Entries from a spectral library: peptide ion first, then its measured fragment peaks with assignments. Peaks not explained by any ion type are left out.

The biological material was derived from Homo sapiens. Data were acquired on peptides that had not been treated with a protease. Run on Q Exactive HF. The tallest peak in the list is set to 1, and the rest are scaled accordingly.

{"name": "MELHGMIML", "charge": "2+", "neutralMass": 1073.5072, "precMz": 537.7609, "mzs": [84.045,86.097,102.055,104.053,110.071,132.102,263.143,374.174,568.255,699.294,812.375], "intensities": [0.11,1.00,0.05,0.29,0.12,0.16,0.04,0.03,0.06,0.09,0.05], "assignment": ["immonium E-H2O","immonium L/I","immonium E","immonium M","immonium H","y1+","y2+","b3+","b5+","b6+","b7+"]}
How sure: 0.98